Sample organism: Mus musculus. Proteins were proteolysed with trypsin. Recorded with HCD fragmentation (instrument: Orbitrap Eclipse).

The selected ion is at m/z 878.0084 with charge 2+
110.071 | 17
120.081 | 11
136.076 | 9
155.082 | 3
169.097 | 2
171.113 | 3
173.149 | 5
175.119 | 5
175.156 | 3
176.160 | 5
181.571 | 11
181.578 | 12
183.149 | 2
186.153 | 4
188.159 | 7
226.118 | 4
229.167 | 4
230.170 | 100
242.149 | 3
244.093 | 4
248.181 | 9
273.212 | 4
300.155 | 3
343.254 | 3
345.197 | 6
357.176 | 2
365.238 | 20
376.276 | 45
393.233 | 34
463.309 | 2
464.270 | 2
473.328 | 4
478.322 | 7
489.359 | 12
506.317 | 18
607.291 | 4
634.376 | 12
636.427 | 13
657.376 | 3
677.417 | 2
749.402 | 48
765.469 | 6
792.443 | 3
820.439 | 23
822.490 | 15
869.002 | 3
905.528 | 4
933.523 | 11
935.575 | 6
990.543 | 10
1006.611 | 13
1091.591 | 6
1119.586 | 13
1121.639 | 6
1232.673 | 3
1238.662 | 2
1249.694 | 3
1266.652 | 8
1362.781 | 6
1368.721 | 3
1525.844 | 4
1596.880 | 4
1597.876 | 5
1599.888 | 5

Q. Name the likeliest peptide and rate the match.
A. (tmt)-YLQDALGEFIK(tmt) - 99%

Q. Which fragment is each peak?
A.
  230.170 tag ion
  749.402 b(4)+
  376.276 y(1)+
  393.233 b(1)+
  820.439 b(5)+
  365.238 a(1)+
  506.317 b(2)+
  822.490 y(5)+
  636.427 y(3)+
  1119.586 b(8)+
  1006.611 y(7)+
  634.376 b(3)+
  489.359 y(2)+
  120.081 imm. F
  933.523 b(6)+
  990.543 b(7)+
  136.076 imm. Y
  1266.652 b(9)+
  478.322 a(2)+
  1362.781 y(10)+
  765.469 y(4)+
  1121.639 y(8)+
  1091.591 a(8)+
  935.575 y(6)+
  244.093 internal-QD
  905.528 a(6)+
  242.149 internal-LQ
  792.443 a(5)+
  1232.673 y(9)-NH3+
  1249.694 y(9)+
  171.113 internal-LG
  869.002 precursor-H2O++
  300.155 internal-DAL
  1238.662 a(9)+
  357.176 internal-LQD

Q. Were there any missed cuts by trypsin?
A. Missed cleavages: none.

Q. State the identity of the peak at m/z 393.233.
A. At m/z 393.233 the ion is b(1)+, which denotes the first residue (Y), charge 1+.

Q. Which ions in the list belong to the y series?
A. y1, y2, y3, y4, y5, y6, y7, y8, y9 and y10.

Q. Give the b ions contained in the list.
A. b1, b2, b3, b4, b5, b6, b7, b8 and b9.